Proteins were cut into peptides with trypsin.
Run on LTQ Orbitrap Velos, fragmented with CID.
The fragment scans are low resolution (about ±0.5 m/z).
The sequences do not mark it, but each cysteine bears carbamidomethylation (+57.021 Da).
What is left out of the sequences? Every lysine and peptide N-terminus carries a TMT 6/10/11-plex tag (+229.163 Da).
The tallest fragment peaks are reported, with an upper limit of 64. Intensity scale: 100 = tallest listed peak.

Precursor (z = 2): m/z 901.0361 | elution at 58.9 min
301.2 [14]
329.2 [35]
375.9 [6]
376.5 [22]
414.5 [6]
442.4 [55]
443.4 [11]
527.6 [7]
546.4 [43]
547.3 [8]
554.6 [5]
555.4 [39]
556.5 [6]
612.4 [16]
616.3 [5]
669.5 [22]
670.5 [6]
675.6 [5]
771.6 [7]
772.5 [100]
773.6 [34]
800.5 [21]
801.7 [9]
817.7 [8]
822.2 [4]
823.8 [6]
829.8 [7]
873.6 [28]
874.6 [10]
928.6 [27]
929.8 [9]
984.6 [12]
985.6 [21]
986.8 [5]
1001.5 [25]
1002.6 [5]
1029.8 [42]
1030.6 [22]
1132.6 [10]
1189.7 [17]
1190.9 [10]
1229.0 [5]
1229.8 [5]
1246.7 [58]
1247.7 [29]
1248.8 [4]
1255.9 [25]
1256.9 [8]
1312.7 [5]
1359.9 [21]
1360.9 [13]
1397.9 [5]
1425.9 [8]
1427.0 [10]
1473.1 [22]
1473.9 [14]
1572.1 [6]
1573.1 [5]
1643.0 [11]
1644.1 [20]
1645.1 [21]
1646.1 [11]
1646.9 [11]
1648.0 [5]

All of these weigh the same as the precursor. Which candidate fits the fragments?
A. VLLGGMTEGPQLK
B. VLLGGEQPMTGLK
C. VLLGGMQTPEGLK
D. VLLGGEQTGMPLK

Select C (VLLGGMQTPEGLK). Count the b and y ions that match: 17 for A, 15 for B, 22 for C and 13 for D.

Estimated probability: 99%
Peak annotations: 301.2 [a1], 329.2 [b1], 376.5 [y1], 414.5 [a2], 442.4 [b2], 443.4 [b2 isotope], 527.6 [a3], 546.4 [y3], 547.3 [y3 isotope], 555.4 [b3], 556.5 [b3 isotope], 612.4 [b4], 669.5 [b5], 670.5 [b5 isotope], 675.6 [y4], 772.5 [y5], 773.6 [y5 isotope], 800.5 [b6], 801.7 [b6 isotope], 873.6 [y6], 874.6 [y6 isotope], 928.6 [b7], 984.6 [y7-NH3], 1001.5 [y7], 1002.6 [y7 isotope], 1029.8 [b8], 1030.6 [b8 isotope], 1132.6 [y8], 1189.7 [y9], 1190.9 [y9 isotope], 1229.8 [y10-NH3], 1246.7 [y10], 1247.7 [y10 isotope], 1255.9 [b10], 1256.9 [b10 isotope], 1312.7 [b11], 1359.9 [y11], 1360.9 [y11 isotope], 1425.9 [b12], 1473.1 [y12], 1473.9 [y12 isotope]